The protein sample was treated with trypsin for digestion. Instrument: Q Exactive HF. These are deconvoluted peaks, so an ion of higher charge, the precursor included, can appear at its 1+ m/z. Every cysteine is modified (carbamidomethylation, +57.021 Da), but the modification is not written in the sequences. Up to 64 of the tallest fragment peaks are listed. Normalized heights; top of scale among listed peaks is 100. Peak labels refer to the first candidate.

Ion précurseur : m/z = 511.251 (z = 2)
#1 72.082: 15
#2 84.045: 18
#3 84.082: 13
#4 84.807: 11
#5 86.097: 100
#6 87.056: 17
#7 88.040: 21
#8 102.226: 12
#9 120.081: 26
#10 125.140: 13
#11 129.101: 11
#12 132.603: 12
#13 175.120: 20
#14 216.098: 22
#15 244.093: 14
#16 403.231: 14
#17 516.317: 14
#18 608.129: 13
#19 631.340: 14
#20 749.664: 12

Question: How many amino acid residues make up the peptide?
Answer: Residues: 8.

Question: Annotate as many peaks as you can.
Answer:
84.045,immonium E-H2O
86.097,immonium L/I
87.056,a1
88.040,immonium D
120.081,immonium F
175.120,y1
216.098,a2
244.093,b2
403.231,y3
516.317,y4
631.340,y5

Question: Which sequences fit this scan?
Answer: NEFDLIDR
Probability correct: 99%
Competing matches: none close

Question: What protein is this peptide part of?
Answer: arginyltransferase (SMACR_12593, A0A8S8ZGI7), residues 139 to 146.